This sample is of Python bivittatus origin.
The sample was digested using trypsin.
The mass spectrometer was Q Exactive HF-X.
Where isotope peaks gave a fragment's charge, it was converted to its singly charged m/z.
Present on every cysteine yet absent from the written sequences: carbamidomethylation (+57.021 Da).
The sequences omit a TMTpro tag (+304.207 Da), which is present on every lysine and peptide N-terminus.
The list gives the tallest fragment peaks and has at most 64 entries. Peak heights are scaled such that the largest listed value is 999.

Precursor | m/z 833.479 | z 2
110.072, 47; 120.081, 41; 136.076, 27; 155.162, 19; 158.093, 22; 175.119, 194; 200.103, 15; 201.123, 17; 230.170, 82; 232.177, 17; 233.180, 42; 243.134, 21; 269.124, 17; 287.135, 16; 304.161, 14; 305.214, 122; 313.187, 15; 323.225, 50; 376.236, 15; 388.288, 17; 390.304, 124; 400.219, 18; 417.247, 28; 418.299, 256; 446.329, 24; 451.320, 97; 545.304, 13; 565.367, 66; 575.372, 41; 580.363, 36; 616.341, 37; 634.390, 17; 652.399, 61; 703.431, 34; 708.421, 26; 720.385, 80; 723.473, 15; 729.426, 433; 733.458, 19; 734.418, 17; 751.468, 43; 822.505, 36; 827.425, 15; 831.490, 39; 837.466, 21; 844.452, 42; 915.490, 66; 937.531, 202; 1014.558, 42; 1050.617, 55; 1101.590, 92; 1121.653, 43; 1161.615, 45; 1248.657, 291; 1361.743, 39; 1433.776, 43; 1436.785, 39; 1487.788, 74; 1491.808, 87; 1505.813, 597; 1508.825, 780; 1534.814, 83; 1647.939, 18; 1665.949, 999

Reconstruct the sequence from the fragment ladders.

For precursor m/z 833.479 and charge 2+: neutral mass 1664.943 Da.

In the y series, reading runs from the C-terminus and begins at water plus a proton (19.018):
y1 175.119: +156.101 = R
y2 304.161: +129.042 = E
y3 417.247: +113.086 = L/I
y4 545.304: +128.057 = Q
y5 616.341: +71.037 = A
y6 729.426: +113.085 = L/I
y7 844.452: +115.026 = D
y8 915.490: +71.038 = A
y9 1014.558: +99.068 = V
y10 1101.590: +87.032 = S
y11 1248.657: +147.067 = F
Last y -> MH+ (whole peptide): 417.29 = L/I with the terminal +304.21

From the N-terminus, the b series, with one proton (1.007) as its origin:
b1 418.299: +417.292 = L/I with the terminal +304.21
b2 565.367: +147.068 = F
b3 652.399: +87.032 = S
b4 751.468: +99.069 = V
b5 822.505: +71.037 = A
b6 937.531: +115.026 = D
b7 1050.617: +113.086 = L/I
b8 1121.653: +71.036 = A

The sequence assigned to this spectrum is IFSVADIAQLER, and its computed mass is 1664.942 Da. The ladders do not distinguish L from I.

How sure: high
Fragment ions: 120.081 is Imm-F, 158.093 is y1-17, 175.119 is y1, 287.135 is y2-17, 304.161 is y2, 305.214 is tag ion, 313.187 is internal IAQ, 390.304 is a1, 400.219 is y3-17, 417.247 is y3, 418.299 is b1, 545.304 is y4, 565.367 is b2, 616.341 is y5, 634.390 is b3-18, 652.399 is b3, 723.473 is a4, 729.426 is y6, 733.458 is b4-18, 751.468 is b4, 822.505 is b5, 827.425 is y7-17, 844.452 is y7, 915.490 is y8, 937.531 is b6, 1014.558 is y9, 1050.617 is b7, 1101.590 is y10, 1121.653 is b8, 1248.657 is y11, 1665.949 is p